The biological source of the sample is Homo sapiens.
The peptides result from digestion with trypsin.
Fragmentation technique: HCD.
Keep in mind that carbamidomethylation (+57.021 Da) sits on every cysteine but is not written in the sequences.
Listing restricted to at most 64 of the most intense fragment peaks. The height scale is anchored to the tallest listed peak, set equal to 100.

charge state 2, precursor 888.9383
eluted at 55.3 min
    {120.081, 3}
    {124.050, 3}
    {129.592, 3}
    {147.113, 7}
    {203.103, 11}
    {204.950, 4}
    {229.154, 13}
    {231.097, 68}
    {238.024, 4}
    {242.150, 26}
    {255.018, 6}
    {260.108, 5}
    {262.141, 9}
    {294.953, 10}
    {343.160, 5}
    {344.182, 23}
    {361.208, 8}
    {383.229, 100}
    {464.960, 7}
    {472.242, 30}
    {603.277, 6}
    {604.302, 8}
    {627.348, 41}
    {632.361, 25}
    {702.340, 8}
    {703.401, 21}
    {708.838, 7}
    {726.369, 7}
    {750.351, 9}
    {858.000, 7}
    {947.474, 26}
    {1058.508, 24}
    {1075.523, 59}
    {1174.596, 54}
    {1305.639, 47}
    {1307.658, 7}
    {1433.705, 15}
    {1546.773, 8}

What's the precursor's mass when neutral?
1775.862 Da, found by subtracting 1.00728 from the m/z and multiplying the difference by 2.

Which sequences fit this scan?
TELQMVQDEAGSLLDK
Match probability: 99%

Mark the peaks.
[(147.113, "y1"), (262.141, "y2"), (632.361, "y6"), (703.401, "y7"), (947.474, "y9"), (1075.523, "y10"), (1174.596, "y11"), (1305.639, "y12"), (1433.705, "y13"), (1546.773, "y14"), (231.097, "b2"), (344.182, "b3"), (472.242, "b4"), (603.277, "b5"), (702.340, "b6"), (1058.508, "y10-17"), (708.838, "y13-17^2+"), (203.103, "a2"), (242.150, "int. LQ"), (260.108, "int. QM"), (343.160, "int. VQD")]